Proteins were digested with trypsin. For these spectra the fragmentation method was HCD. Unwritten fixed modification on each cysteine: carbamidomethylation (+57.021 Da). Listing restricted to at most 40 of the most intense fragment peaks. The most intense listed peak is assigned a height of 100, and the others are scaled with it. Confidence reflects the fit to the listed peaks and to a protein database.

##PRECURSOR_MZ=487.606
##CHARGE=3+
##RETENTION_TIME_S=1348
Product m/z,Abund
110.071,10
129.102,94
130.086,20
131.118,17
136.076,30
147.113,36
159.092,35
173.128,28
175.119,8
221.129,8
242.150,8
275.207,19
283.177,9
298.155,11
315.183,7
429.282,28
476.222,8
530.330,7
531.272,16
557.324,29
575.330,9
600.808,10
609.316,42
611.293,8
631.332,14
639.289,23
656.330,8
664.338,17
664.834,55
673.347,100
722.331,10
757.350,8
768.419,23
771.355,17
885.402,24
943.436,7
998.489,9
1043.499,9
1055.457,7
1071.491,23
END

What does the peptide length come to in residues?
13 residues in total.

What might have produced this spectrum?
VRIMGPNYTPGKK
Posterior probability: 99%

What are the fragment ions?
y1-H2O at 129.102 | y1-NH3 at 130.086 | imm. Y at 136.076 | y1 at 147.113 | y2 at 275.207 | internal PGK at 283.177 | y4 at 429.282 | y5 at 530.330 | b5 at 557.324 | b7 at 768.419

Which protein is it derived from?
Elongation factor 2 (EEF2, P13639, Homo sapiens), residues 427 to 439; number of other genes with the same peptide: 1.

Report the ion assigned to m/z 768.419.
You are looking at b7 at m/z 768.419, which corresponds to the first 7 residues (VRIMGPN), charge 1+.

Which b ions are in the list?
b5 and b7.

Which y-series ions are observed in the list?
y1, y2, y4 and y5.